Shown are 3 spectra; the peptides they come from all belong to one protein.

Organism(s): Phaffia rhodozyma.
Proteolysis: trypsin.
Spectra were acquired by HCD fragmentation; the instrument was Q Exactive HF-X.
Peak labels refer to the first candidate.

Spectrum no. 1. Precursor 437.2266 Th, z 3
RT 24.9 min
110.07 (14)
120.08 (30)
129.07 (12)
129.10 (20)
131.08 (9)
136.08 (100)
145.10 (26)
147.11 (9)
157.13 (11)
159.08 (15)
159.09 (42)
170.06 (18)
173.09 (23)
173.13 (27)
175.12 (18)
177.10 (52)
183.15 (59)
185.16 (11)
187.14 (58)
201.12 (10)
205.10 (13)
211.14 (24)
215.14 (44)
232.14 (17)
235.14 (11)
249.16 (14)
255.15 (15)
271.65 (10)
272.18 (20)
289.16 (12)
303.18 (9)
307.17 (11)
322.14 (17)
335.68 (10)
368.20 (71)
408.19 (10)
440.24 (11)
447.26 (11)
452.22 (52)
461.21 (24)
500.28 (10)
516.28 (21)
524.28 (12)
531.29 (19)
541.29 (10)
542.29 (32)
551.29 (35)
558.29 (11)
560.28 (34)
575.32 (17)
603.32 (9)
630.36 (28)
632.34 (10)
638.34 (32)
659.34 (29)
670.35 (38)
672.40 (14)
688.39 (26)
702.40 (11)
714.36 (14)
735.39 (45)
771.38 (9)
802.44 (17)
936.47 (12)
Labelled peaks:
imm. H: 110.07
imm. Y: 136.08
y_1: 175.12
a_2: 183.15
b_2: 211.14
y_3: 303.18
y_7++: 368.20
y_4: 440.24
y_5: 541.29
y_6: 638.34
y_7: 735.39
y_9: 936.47
Peptide: PLYSNPPTHGAR
Match confidence: 99%
Other candidates: none close

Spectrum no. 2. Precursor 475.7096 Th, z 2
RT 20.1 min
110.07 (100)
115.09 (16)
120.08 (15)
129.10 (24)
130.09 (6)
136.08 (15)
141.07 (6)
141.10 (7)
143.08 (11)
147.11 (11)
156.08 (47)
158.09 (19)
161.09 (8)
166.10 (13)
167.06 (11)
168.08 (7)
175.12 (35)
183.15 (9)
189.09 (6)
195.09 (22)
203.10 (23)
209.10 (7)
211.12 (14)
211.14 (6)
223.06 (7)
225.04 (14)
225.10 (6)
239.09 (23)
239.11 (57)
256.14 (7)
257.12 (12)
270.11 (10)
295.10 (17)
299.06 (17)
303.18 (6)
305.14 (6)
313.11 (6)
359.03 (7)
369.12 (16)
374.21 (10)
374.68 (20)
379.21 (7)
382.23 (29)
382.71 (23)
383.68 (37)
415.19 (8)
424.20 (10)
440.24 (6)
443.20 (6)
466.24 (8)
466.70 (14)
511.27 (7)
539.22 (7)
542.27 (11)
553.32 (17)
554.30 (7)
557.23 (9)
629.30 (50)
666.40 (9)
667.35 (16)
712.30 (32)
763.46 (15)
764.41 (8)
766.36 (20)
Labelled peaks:
imm. H: 110.07
y_1: 156.08
a_2: 211.12
b_2: 239.11
y_2: 257.12
int PGD: 270.11
y_3: 443.20
prec-H2O++: 466.70
int PGDWT: 557.23
y_6: 712.30
Peptide: HTPGDWTH
Match confidence: 90%
Other candidates: none close

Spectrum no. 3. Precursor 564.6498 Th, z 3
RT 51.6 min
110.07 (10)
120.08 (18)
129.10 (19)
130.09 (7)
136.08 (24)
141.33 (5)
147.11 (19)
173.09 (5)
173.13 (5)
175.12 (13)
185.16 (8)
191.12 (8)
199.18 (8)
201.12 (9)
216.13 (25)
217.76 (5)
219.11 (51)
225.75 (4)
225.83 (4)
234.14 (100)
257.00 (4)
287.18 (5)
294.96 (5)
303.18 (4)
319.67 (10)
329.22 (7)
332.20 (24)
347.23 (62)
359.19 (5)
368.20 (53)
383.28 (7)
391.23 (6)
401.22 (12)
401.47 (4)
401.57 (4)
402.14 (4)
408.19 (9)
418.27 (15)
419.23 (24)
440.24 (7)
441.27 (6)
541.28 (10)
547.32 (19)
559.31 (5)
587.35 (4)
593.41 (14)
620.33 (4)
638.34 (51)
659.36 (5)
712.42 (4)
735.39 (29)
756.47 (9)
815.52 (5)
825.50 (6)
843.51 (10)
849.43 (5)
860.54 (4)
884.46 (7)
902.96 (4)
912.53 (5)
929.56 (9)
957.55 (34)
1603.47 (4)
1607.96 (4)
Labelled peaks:
imm. H: 110.07
imm. Y: 136.08
y_1: 175.12
a_2: 199.18
y_3: 303.18
y_6++: 319.67
y_7-H2O++: 359.19
y_7++: 368.20
b_3: 383.28
y_4: 440.24
y_5: 541.28
b_5: 593.41
y_6-H2O: 620.33
y_6: 638.34
y_7: 735.39
b_6: 756.47
a_7: 815.52
b_7-H2O: 825.50
b_7: 843.51
y_8: 849.43
a_8: 929.56
b_8: 957.55
Peptide: IIRPLYSNPPTHGAR
Match confidence: 99%
Other candidates: none close

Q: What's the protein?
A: aspartate transaminase (A0A0F7SQP0).

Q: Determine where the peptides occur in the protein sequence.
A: IIRPLYSNPPTHGAR (303-317), PLYSNPPTHGAR (306-317), HTPGDWTH (358-365).

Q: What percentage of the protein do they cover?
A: Residues covered: 23; residues in the protein: 425; coverage: 5%.